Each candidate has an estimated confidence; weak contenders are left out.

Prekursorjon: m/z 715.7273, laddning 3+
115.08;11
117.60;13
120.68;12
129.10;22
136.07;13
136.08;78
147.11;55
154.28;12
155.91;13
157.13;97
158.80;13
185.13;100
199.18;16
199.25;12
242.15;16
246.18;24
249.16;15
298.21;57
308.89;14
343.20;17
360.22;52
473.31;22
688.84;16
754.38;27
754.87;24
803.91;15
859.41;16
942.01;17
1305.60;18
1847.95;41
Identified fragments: {"147.11": "y(1)", "246.18": "y(2)", "360.22": "y(3)", "473.31": "y(4)", "754.38": "y(13)(2+)", "803.91": "y(14)(2+)", "1847.95": "y(16)", "185.13": "b(2)", "298.21": "b(3)", "129.10": "y(1)-H2O", "343.20": "y(3)-NH3", "157.13": "a(2)", "242.15": "int(LQ)", "136.08": "imm(Y)"}
Leading candidate: LAILQVGNRDDSNLYINVK
Est. probability: 90%
Elemental formula: C94H157N27O30
Error: +0.5 ppm
Explained intensity: 73%
Bonds covered: 8 of 18
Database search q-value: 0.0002
Organism: Homo sapiens
Measured neutral mass: 2144.160 Da
Residues whose order the peaks leave open: L1-A2, L4-Q5, G7-Y15

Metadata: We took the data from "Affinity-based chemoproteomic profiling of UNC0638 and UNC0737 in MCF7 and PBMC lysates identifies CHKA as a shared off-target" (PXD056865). Derived from Homo sapiens. Sample conditions: strain: MCF7; material: whole cell lysate; extract: affinity pull-down on immobilised UNC0965 (biotinylated UNC0638). Proteolysis was carried out with trypsin. MS/MS acquired on Q Exactive. These are deconvoluted peaks, so an ion of higher charge, the precursor included, can appear at its 1+ m/z.